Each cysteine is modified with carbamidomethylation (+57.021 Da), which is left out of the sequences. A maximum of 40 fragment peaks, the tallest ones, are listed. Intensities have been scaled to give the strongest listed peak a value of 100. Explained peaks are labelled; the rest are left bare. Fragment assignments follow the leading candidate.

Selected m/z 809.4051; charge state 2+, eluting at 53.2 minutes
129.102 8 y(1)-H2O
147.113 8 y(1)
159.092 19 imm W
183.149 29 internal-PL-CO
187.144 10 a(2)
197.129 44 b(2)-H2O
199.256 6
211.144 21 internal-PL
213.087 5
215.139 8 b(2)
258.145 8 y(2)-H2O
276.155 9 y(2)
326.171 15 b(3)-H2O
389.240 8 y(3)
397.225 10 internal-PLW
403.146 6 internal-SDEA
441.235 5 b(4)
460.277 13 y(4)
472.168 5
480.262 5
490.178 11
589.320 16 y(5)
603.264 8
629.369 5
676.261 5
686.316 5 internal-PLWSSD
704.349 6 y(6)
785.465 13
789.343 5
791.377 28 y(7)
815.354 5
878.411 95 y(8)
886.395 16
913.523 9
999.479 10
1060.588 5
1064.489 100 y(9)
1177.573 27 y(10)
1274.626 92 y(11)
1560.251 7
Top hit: LTEPLWSSDEAIEK
Posterior probability: 99%
Modified residues: none; Theoretical neutral mass: 1616.7934 Da; Error: +1.4 ppm; Matched intensity: 83%; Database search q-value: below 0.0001; Precursor neutral mass: 1616.796 Da; Residues the ladder does not order: L1-T2

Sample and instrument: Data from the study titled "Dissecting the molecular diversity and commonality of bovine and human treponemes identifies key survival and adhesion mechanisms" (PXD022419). Experimental condition: organism: Treponema phagedenis; material: cell pellet. The proteins underwent trypsin digestion. Spectrometer: Q Exactive.